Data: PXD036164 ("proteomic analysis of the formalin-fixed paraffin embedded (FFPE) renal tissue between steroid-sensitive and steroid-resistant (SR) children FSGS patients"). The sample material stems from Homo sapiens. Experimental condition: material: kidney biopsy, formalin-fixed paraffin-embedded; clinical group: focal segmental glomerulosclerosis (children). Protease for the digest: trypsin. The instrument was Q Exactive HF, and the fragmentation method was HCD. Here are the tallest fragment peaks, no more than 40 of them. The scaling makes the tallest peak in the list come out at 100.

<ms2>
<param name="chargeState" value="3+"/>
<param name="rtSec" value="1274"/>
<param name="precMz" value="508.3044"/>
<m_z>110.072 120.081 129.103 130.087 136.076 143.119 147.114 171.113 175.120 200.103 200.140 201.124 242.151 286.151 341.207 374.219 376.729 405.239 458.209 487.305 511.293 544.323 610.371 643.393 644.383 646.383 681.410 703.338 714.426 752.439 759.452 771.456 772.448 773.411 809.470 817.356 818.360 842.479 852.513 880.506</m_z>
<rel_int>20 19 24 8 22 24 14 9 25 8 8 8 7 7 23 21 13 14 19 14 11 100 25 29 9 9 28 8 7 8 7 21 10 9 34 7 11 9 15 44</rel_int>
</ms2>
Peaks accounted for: y5 544.323; b9 880.506; b8 809.470; y6 643.393; b6 681.410; b5 610.371; y1 175.120; int. VA-CO 143.119; b6++ 341.207; y8 771.456; y3 374.219; a9 852.513; y4 487.305; b8++ 405.239; b7++ 376.729; b4 511.293; y9 842.479; int. VA 171.113; int. AQ 200.103; b7 752.439; y7 714.426; int. VAA 242.151; y2-NH3 286.151
Likeliest peptide: [+57.0215]-TRPVVAAGAVGLAQR
Confidence: more likely than not, 65%
Precursor neutral mass: 1521.891 Da